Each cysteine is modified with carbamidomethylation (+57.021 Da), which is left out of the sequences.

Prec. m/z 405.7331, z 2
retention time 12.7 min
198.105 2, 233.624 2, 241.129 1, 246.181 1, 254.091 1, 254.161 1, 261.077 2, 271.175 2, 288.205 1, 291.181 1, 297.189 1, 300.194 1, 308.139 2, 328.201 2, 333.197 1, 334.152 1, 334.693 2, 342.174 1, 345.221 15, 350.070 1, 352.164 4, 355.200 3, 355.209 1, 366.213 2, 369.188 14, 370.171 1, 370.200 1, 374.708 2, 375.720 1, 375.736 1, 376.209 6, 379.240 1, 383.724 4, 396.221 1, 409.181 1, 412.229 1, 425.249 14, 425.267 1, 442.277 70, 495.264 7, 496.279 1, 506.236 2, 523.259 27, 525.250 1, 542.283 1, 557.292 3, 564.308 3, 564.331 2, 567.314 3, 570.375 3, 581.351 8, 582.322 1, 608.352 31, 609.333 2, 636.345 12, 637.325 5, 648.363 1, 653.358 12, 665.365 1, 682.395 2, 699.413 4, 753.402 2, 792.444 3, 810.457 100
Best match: [Glu->pyro-Glu]-ETRPGLR
Confidence: very likely, 90%
Elemental formula: C34H59N13O10
Precursor error: +1.1 ppm
Bonds covered: 5 of 6
Protein's organism: Caulobacter vibrioides
Precursor neutral mass: 809.452 Da
Residues the ladder does not order: T2-R3
Assignments:
198.105 2 = ?, 233.624 2 = b4++, 241.129 1 = ?, 246.181 1 = ?, 254.091 1 = ?, 254.161 1 = int RP, 261.077 2 = ?, 271.175 2 = y2-NH3, 288.205 1 = y2, 291.181 1 = y5-NH3++, 297.189 1 = ?, 300.194 1 = ?, 308.139 2 = ?, 328.201 2 = y3-NH3, 333.197 1 = ?, 334.152 1 = ?, 334.693 2 = ?, 342.174 1 = ?, 345.221 15 = y3, 350.070 1 = ?, 352.164 4 = b3-NH3, 355.200 3 = ?, 355.209 1 = int TRP, 366.213 2 = ?, 369.188 14 = b3, 370.171 1 = ?, 370.200 1 = ?, 374.708 2 = ?, 375.720 1 = ?, 375.736 1 = ?, 376.209 6 = ?, 379.240 1 = ?, 383.724 4 = ?, 396.221 1 = ?, 409.181 1 = ?, 412.229 1 = int TRPG, 425.249 14 = y4-NH3, 425.267 1 = ?, 442.277 70 = y4, 495.264 7 = a5, 496.279 1 = ?, 506.236 2 = b5-NH3, 523.259 27 = b5, 525.250 1 = ?, 542.283 1 = ?, 557.292 3 = ?, 564.308 3 = ?, 564.331 2 = ?, 567.314 3 = ?, 570.375 3 = ?, 581.351 8 = y5-NH3, 582.322 1 = ?, 608.352 31 = a6, 609.333 2 = ?, 636.345 12 = b6, 637.325 5 = ?, 648.363 1 = ?, 653.358 12 = ?, 665.365 1 = ?, 682.395 2 = y6-NH3, 699.413 4 = y6, 753.402 2 = ?, 792.444 3 = ?, 810.457 100 = parent

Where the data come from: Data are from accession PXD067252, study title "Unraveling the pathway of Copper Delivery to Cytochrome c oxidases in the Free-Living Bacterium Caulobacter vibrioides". Sample: Caulobacter vibrioides NA1000. Experimental condition: strain: NA1000; material: whole cells. Digest: trypsin. Which instrument? timsTOF Pro.